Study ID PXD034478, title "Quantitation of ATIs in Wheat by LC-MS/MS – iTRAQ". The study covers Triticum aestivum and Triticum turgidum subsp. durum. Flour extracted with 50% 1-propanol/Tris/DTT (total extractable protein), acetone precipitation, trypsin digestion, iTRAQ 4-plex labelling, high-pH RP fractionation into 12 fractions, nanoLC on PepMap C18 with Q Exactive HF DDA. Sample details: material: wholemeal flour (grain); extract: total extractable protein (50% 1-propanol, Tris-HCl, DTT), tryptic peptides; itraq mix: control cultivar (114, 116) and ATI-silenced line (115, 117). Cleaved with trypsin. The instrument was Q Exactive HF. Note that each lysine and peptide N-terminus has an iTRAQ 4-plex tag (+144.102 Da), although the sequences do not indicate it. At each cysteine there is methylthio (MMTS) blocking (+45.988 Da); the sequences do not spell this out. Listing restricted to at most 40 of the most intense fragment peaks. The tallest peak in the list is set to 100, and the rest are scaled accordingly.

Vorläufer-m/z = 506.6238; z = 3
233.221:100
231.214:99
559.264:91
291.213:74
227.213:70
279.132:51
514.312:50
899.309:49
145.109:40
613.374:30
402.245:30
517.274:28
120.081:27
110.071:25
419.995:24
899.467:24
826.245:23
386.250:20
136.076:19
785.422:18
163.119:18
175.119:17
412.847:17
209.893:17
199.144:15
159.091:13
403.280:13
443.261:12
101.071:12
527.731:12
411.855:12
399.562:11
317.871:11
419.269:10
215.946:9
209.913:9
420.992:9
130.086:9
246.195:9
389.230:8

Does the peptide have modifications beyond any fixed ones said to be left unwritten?
No modification to report.

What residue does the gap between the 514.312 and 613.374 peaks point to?
The residue matching the gap of 99.062 is valine (V), residue mass 99.068.

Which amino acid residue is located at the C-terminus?
Residue: lysine (K).

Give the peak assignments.
y1 +K: 291.213
y2 +Q: 419.269
b2 +LQ: 386.250
b3 +Q: 514.312
b4 +V: 613.374
b6 +GD: 785.422
b7 +N: 899.467
y2-NH3: 402.245
Imm-Q: 101.071
cleaved tag: 145.109

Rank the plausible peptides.
- LQQVGDNLSQK (99%)

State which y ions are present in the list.
y1 and y2.